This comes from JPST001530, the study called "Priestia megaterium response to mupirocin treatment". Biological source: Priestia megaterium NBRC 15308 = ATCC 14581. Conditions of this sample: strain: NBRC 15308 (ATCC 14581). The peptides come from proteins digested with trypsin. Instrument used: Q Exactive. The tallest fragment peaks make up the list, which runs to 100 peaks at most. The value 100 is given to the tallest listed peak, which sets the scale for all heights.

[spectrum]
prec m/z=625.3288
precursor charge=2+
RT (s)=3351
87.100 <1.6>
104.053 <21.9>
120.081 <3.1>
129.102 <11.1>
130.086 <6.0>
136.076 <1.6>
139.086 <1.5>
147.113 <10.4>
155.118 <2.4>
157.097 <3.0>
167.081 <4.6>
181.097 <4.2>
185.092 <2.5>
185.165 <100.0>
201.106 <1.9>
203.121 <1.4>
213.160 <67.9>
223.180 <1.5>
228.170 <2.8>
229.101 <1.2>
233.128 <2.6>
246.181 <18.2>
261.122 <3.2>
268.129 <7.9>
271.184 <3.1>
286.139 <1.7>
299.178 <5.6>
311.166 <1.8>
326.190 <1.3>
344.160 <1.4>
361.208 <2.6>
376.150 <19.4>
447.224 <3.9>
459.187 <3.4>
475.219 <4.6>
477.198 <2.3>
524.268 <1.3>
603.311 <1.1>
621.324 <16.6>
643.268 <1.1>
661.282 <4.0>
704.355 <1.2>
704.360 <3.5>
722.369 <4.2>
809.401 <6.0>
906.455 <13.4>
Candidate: IVMPSTPYDVK [99%]
Modifications: none
Elemental formula: C57H92N12O17S
Calculated monoisotopic mass: 1248.6424 Da
Share of listed intensity explained: 91%
Bond coverage: 9 of 10
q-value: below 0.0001
Species: Priestia megaterium
Ion assignments:
185.165,a2
213.160,b2
104.053,imm. M
376.150,int(PYD)
246.181,y2
621.324,y5
906.455,y8
129.102,y1-H2O
147.113,y1
268.129,int(PST-H2O)
809.401,y7
130.086,y1-NH3
167.081,int(PS-H2O)
475.219,int(PYDV)
722.369,y6
661.282,int(PSTPYD)
704.360,y6-H2O
261.122,int(PY)
157.097,int(PS-CO)
228.170,y2-H2O
361.208,y3
233.128,int(PY-CO)
185.092,int(PS)
477.198,int(TPYD)
201.106,int(MP-CO)
311.166,y5++
286.139,int(PST)
136.076,imm. Y
524.268,y4
326.190,b3-H2O
229.101,int(MP)
603.311,y5-H2O